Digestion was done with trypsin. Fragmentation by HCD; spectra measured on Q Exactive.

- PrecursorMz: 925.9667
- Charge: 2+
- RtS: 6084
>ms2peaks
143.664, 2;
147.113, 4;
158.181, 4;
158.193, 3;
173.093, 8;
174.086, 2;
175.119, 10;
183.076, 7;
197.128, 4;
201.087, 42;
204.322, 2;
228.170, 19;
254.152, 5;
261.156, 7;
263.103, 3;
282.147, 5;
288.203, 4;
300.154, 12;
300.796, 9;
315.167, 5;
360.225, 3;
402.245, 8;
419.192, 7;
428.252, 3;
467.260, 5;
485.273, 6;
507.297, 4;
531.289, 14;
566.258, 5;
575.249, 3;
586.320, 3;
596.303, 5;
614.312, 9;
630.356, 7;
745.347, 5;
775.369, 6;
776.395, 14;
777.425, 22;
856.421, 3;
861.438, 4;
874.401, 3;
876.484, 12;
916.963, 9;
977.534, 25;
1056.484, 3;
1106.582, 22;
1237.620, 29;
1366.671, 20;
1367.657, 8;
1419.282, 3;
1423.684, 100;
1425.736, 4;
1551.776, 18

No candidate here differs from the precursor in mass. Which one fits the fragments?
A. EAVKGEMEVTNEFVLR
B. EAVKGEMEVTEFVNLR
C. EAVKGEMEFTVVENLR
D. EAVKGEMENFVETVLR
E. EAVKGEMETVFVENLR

Option E. Matched b and y ion counts: 18 for A, 19 for B, 20 for C, 17 for D and 22 for E.

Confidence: 99%
Explained peaks: {"a2": 173.09, "y1": 175.12, "b2-H2O": 183.08, "b2": 201.09, "internal VK": 228.17, "b3-H2O": 282.15, "y2": 288.20, "b3": 300.15, "internal KGE": 315.17, "y3": 402.25, "b4": 428.25, "b5-H2O": 467.26, "b5": 485.27, "y4": 531.29, "a6": 586.32, "b6-H2O": 596.30, "b6": 614.31, "y5": 630.36, "b7": 745.35, "y13++": 776.40, "y6": 777.43, "y15++": 861.44, "b8": 874.40, "y7": 876.48, "p-H2O++": 916.96, "y8": 977.53, "y9": 1106.58, "y10": 1237.62, "y11": 1366.67, "y12": 1423.68, "y13": 1551.78}